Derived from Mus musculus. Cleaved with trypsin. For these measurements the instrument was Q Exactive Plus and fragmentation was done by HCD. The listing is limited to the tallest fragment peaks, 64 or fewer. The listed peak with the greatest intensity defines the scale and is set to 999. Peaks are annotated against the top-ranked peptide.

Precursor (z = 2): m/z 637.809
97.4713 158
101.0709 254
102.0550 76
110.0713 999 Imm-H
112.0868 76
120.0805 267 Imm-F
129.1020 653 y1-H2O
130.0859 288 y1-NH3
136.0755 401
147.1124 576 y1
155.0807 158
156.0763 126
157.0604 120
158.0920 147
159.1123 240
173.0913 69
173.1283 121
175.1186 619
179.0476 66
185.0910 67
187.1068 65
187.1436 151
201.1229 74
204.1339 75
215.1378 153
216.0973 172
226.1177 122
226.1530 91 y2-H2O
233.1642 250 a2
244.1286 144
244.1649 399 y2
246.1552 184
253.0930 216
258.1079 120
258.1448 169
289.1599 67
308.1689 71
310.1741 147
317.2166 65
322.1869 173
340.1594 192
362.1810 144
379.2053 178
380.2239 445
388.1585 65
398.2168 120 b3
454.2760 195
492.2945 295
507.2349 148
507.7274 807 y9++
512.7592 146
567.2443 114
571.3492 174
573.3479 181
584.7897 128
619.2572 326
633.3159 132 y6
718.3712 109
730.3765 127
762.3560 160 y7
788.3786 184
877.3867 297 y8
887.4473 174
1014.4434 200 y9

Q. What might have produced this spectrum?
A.
- FIHDQ[+0.9840]TSSNPK | 85%